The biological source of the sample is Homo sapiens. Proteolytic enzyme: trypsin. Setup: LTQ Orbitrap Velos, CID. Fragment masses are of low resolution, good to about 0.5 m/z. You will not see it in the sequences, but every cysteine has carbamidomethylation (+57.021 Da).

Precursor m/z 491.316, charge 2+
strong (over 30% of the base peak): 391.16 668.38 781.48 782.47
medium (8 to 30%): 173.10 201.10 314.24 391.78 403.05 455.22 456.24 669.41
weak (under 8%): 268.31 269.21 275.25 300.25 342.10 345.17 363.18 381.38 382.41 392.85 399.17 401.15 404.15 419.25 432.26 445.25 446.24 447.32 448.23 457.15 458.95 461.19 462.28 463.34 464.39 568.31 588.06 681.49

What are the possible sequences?
SLIWTLLK(+8.01)
Confidence: 0.99

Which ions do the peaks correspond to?
y2 = 268.31, y3 = 381.38, y5 = 668.38, y6 = 781.48, y6++ = 391.16, b2 = 201.10, b3 = 314.24, y3-H2O = 363.18, a2 = 173.10, y5 isotope = 669.41, y6 isotope = 782.47

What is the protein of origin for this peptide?
Oxysterol-binding protein-related protein 8 (OSBPL8, Q9BZF1), residues 405 to 412.

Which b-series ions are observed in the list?
b2 and b3.

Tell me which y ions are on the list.
y2, y3, y5 and y6.